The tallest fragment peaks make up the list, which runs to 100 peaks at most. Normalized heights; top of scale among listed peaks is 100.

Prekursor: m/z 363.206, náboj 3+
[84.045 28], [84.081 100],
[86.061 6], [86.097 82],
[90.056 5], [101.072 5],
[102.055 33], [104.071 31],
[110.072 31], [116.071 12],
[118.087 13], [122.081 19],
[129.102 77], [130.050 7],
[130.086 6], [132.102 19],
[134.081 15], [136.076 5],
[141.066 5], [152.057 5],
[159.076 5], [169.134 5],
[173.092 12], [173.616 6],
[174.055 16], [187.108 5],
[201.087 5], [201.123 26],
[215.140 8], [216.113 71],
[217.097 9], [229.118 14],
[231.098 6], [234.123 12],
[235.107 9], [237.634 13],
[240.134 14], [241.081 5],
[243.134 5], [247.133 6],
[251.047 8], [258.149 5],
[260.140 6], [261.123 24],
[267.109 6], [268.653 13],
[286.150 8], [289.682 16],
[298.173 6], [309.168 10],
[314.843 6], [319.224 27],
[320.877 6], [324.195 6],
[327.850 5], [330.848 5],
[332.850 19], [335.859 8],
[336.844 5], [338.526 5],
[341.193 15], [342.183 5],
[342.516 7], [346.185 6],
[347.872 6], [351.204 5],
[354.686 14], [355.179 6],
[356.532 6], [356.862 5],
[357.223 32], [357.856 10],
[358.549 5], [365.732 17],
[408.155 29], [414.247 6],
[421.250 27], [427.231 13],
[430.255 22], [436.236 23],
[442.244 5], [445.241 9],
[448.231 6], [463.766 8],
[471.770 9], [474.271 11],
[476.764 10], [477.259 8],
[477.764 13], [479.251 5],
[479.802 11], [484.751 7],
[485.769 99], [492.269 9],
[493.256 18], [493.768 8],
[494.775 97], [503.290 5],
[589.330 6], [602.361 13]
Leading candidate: VEEKKRAEV
Confidence: high, 90%
PTMs: none | Monoisotopic mass: 1086.6033 Da | Intensity explained: 36% | Bonds covered: 7 of 8 | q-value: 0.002 | Protein match: Band 4.1-like protein 2 (EPB41L2, O43491) | Location: 690-698 | Residues the ladder does not order: R6-A7
Fragment annotation: 84.045 (E-18 immonium); 84.081 (K-17 immonium); 102.055 (E immonium); 118.087 (y1); 201.123 (a2); 229.118 (b2); 237.634 (y4^2); 247.133 (y2); 357.223 (y6-17^2); 365.732 (y6^2); 421.250 (b7^2); 430.255 (y7^2); 474.271 (y4); 476.764 (b8-18^2); 477.259 (b8-17^2); 485.769 (b8^2); 494.775 (y8^2); 602.361 (y5)

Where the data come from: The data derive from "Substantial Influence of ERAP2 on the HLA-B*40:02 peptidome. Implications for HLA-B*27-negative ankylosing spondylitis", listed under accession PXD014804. Material from Homo sapiens was analysed. HLA class I peptides immunopurified from 1x10^9 cells with W6/32 antibody, eluted with 1% TFA, 5 kDa filtered; Reprosil C18-Aqua capillary column, 180 min 7-40% acetonitrile gradient, Q Exactive Plus data-dependent MS/MS. Sample details: strain: HMy2.C1R transfected with HLA-B*40:02; material: B lymphoblastoid cells; extract: HLA class I-bound peptides (W6/32 immunoaffinity, acid elution). There was no protease digestion in this experiment. Fragmentation: HCD.